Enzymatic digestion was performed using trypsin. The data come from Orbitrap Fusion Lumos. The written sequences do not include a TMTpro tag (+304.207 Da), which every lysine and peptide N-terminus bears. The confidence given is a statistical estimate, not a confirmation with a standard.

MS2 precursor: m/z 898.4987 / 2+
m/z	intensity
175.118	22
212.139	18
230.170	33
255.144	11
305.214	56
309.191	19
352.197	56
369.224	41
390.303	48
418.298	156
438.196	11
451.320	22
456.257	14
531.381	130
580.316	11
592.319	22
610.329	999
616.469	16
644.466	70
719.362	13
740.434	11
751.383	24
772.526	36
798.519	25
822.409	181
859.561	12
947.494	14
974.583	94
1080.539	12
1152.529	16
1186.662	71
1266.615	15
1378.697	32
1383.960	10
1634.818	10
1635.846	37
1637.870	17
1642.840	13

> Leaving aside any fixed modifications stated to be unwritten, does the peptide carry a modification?
Nope.

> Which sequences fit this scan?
{"ILIQSDPDPGSPPR": 0.99}

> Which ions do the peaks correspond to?
| m/z | ion |
|---|---|
| 175.118 | y1 |
| 255.144 | y2-NH3 |
| 305.214 | intact tag |
| 352.197 | y3-NH3 |
| 369.224 | y3 |
| 390.303 | a1 |
| 418.298 | b1 |
| 456.257 | y4 |
| 531.381 | b2 |
| 592.319 | y6-H2O |
| 610.329 | y6 |
| 616.469 | a3 |
| 644.466 | b3 |
| 772.526 | b4 |
| 822.409 | y8 |
| 859.561 | b5 |
| 974.583 | b6 |
| 1152.529 | y11 |
| 1186.662 | b8 |
| 1378.697 | y13 |

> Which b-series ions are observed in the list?
b1, b2, b3, b4, b5, b6 and b8.

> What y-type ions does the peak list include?
y1, y3, y4, y6, y8, y11 and y13.